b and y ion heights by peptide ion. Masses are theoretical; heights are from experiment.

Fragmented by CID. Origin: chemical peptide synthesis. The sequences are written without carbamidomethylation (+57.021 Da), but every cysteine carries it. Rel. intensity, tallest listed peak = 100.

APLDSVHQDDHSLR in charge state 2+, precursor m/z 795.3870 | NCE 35
(288.203,3) y2+
(375.235,7) y3+
(397.208,12) b4+
(484.240,5) b5+
(504.236,12) y8++
(512.294,100) y4+
(553.771,3) y9++
(583.309,9) b6+
(597.286,31) y10++
(608.273,1) b11++
(627.321,38) y5+
(651.789,1) b12++
(654.800,41) y11++
(708.331,3) b13++
(711.342,23) y12++
(720.367,28) b7+
(742.348,35) y6+
(759.868,33) y13++
(848.426,15) b8+
(870.406,45) y7+
(963.453,25) b9+
(1007.465,90) y8+
(1078.480,69) b10+
(1106.534,16) y9+
(1193.566,24) y10+
(1215.539,11) b11+
(1302.571,3) b12+
(1308.593,15) y11+
(1415.655,6) b13+
(1421.677,6) y12+

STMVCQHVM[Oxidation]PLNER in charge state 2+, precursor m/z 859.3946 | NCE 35
(418.204,9) y3+
(419.196,4) b4+
(628.341,100) y5+
(650.300,17) y10++
(699.834,22) y11++
(765.355,17) y12++
(775.377,65) y6+
(815.879,13) y13++
(844.344,30) b7+
(874.445,22) y7+
(943.412,65) b8+
(1011.504,35) y8+
(1090.448,74) b9+
(1139.563,13) y9+
(1299.593,22) y10+
(1300.585,22) b11+
(1543.670,9) b13+

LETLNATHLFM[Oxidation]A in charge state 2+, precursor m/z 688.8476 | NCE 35
(237.090,15) y2+
(243.134,5) b2+
(344.182,4) b3+
(384.159,8) y3+
(440.730,1) b8++
(457.266,2) b4+
(497.243,6) y4+
(567.784,5) y10++
(570.806,9) b10++
(571.309,8) b5+
(632.306,3) y11++
(634.302,9) y5+
(642.346,4) b6+
(644.324,100) b11++
(735.349,14) y6+
(743.393,2) b7+
(806.387,11) y7+
(880.452,9) b8+
(920.429,22) y8+
(993.536,16) b9+
(1033.514,5) y9+
(1134.561,17) y10+
(1140.605,51) b10+

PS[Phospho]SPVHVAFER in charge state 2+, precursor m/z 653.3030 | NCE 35
(352.090,5) b3+
(379.701,15) y6++
(451.230,3) y3+
(477.761,3) y8++
(521.277,2) y9++
(522.267,10) y4+
(548.212,3) b5+
(604.777,100) y10++
(621.336,19) y5+
(685.271,2) b6+
(758.394,15) y6+
(784.339,2) b7+
(855.376,1) b8+
(857.463,1) y7+
(954.516,15) y8+
(1131.487,2) b10+

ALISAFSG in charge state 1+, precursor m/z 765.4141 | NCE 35
(298.213,3) b3+
(310.140,2) y3+
(381.177,2) y4+
(385.245,4) b4+
(456.282,27) b5+
(468.209,15) y5+
(581.293,12) y6+
(603.350,100) b6+
(690.382,77) b7+
(694.377,2) y7+

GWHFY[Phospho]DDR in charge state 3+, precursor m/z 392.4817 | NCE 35
(175.119,8) y1+
(191.087,91) b3++
(244.108,9) b2+
(264.621,2) b4++
(290.146,22) y2+
(324.605,3) y4++
(381.167,11) b3+
(386.136,7) b5++
(398.139,6) y5++
(405.173,26) y3+
(443.650,4) b6++
(466.669,100) y6++
(501.163,3) b7++
(528.235,8) b4+
(559.708,17) y7++
(648.203,9) y4+
(795.271,1) y5+

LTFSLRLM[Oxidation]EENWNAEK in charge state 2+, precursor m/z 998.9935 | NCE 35
(347.193,11) y3+
(449.239,2) b4+
(461.235,23) y4+
(489.776,5) b8++
(510.225,5) y8++
(562.324,2) b5+
(583.743,2) y9++
(618.818,5) b10++
(647.315,18) y5+
(675.840,11) b11++
(718.425,36) b6+
(761.358,55) y6+
(768.879,11) b12++
(774.877,23) y12++
(818.393,16) y13++
(825.901,18) b13++
(831.509,18) b7+
(861.419,41) b14++
(890.400,52) y7+
(891.928,48) y14++
(925.941,30) b15++
(942.451,30) y15++
(978.544,100) b8+
(1019.443,14) y8+
(1107.587,36) b9+
(1166.478,25) y9+
(1236.629,59) b10+
(1279.562,11) y10+
(1350.672,34) b11+
(1435.663,7) y11+
(1536.752,34) b12+
(1548.748,5) y12+
(1650.794,27) b13+
(1721.832,27) b14+
(1850.874,27) b15+

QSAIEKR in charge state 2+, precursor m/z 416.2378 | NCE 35
(175.119,32) y1+
(216.098,11) b2+
(273.174,5) y4++
(287.135,11) b3+
(303.214,100) y2+
(308.692,11) y5++
(329.182,3) b6++
(352.208,11) y6++
(400.219,15) b4+
(432.257,20) y3+
(529.262,34) b5+
(545.341,15) y4+
(616.378,23) y5+
(657.357,6) b6+
(703.410,5) y6+